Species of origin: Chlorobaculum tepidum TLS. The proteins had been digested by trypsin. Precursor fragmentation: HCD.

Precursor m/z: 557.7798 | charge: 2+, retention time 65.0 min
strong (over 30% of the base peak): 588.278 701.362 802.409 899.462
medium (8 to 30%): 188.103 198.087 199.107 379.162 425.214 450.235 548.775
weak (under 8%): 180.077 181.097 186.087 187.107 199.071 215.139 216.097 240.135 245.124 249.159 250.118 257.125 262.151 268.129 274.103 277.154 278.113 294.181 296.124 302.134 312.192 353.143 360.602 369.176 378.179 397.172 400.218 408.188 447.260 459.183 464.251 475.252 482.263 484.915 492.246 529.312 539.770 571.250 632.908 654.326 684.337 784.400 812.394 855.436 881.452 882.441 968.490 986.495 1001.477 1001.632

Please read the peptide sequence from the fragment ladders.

The 2+ precursor ion, m/z 557.7798, has neutral mass 1113.545 Da.

y ions read from the C-terminal end; the starting point is water plus a proton (19.018):
y2 262.151: +243.133 = possibly D + K, or R + S
y3 425.214: +163.063 = Y
y4 588.278: +163.064 = Y
y5 701.362: +113.084 = L/I
y6 802.409: +101.047 = T
y7 899.462: +97.053 = P
y8 986.495: +87.033 = S
From the final y ion to the whole peptide (MH+): 128.06 = Q

Together the steps give QSPTLYY<gap 243.133>, with each open stretch written as its mass. Any L could be I.

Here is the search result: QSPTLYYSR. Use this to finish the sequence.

- SR: calculated 243.133, observed 243.133
Whole peptide: calculated 1113.545 Da, measured 1113.545.

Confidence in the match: firm, 99%
Assigned peaks:
* 262.151 = y(2)
* 425.214 = y(3)
* 588.278 = y(4)
* 701.362 = y(5)
* 802.409 = y(6)
* 899.462 = y(7)
* 450.235 = y(7)^2
* 986.495 = y(8)
* 216.097 = b(2)
* 245.124 = y(2)-17
* 408.188 = y(3)-17
* 571.250 = y(4)-17
* 684.337 = y(5)-17
* 784.400 = y(6)-18
* 881.452 = y(7)-18
* 882.441 = y(7)-17
* 968.490 = y(8)-18
* 198.087 = b(2)-18
* 199.071 = b(2)-17
* 296.124 = b(3)-17
* 397.172 = b(4)-17
* 188.103 = a(2)
* 548.775 = precursor-18^2
* 181.097 = internal PT-18
* 199.107 = internal PT
* 215.139 = internal TL
* 249.159 = internal LY-28
* 277.154 = internal LY
* 294.181 = internal PTL-18
* 312.192 = internal PTL
* 475.252 = internal PTLY